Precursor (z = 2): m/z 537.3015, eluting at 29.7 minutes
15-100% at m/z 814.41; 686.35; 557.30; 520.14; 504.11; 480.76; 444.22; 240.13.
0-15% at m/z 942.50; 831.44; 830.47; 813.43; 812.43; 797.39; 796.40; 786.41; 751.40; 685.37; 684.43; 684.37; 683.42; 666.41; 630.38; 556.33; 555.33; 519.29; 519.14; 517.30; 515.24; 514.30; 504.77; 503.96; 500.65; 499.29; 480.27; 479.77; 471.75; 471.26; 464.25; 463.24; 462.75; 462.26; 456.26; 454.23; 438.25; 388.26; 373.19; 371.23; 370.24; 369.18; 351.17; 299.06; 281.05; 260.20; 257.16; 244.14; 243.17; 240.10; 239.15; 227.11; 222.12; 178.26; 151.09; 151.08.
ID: SRAELEQKI (prob. 0.99)
Molecular formula: C45H80N14O16
Mass error: +0.7 ppm
Backbone bonds with an ion: 6 of 8
Species: Homo sapiens
Neutral mass: 1072.588 Da
Stretches of unproven order: S1-R2, A3-E4
Fragment ions: {"b2-NH3": 227.11, "y2-NH3": 243.17, "b2": 244.14, "QK internal": 257.16, "y2": 260.20, "y3-H2O": 370.24, "y3-NH3": 371.23, "y3": 388.26, "b4": 444.22, "b8-H2O++": 462.75, "b8-NH3++": 463.24, "b8++": 471.75, "y4-H2O": 499.29, "y4": 517.30, "b5": 557.30, "y5": 630.38, "b6": 686.35, "a7": 786.41, "b7-H2O": 796.40, "b7-NH3": 797.39, "y7-NH3": 813.43, "b7": 814.41, "y7": 830.47, "b8": 942.50}

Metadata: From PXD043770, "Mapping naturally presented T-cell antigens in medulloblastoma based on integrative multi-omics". The sample was taken from Homo sapiens. Sample conditions: material: brain tumor tissue; clinical group: medulloblastoma; extract: HLA class I immunoprecipitation (W6/32). The peptides were analyzed without enzymatic digestion. Fragmentation was carried out by CID, with Orbitrap Fusion Lumos as the instrument.